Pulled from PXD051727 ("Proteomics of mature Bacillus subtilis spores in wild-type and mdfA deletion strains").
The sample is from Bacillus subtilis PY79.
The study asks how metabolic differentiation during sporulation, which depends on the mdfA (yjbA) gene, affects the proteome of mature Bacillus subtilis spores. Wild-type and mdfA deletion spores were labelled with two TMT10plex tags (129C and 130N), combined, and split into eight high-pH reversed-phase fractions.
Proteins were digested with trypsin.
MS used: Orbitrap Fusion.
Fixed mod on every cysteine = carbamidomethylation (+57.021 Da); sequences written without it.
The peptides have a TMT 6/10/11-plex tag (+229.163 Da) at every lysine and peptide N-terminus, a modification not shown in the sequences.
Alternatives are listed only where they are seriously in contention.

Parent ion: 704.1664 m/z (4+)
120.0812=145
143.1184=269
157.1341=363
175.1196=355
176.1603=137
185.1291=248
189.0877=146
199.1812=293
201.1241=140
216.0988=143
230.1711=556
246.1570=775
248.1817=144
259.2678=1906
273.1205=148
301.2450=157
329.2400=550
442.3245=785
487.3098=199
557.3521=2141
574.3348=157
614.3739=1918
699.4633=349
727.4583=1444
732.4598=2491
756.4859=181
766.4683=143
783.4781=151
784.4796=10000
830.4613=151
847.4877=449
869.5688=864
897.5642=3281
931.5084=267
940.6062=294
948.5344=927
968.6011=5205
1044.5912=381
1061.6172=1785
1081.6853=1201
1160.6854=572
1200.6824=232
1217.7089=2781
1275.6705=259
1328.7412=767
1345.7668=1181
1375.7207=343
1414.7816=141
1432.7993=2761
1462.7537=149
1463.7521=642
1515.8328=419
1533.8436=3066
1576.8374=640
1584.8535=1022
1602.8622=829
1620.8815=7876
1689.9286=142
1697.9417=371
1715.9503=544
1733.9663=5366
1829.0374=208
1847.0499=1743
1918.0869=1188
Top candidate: VLNGLGIAIISTSQGVLTDKEAR
ID confidence: confident
Modified residues: only the fixed ones | Precursor error: -2.2 ppm | Intensity explained: 55% | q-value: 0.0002 | Protein: Small ribosomal subunit protein uS8 (rpsH, P12879) | Residues: 97-119 | Organism: Bacillus subtilis | Observed mass: 2812.636 Da | Order not shown by the fragments: N3-L5, G6-I7, K20-E21
Labelled peaks:
mz,ion
157.1341,internal IA-28
175.1196,y1
185.1291,internal IA
189.0877,internal ST
201.1241,internal IS
216.0988,internal SQ
230.1711,intact tag
246.1570,y2
273.1205,internal SQG
301.2450,a1
329.2400,b1
442.3245,b2
487.3098,internal KE
732.4598,y4
766.4683,b6-17
830.4613,y5-17
847.4877,y5
931.5084,y6-17
948.5344,y6
1044.5912,y18(2+)
1061.6172,y7
1160.6854,y8
1200.6824,y9-17
1217.7089,y9
1328.7412,y10-17
1345.7668,y10
1414.7816,y11-18
1432.7993,y11
1515.8328,y12-18
1533.8436,y12
1602.8622,y13-18
1620.8815,y13
1715.9503,y14-18
1733.9663,y14
1829.0374,y15-18
1847.0499,y15
1918.0869,y16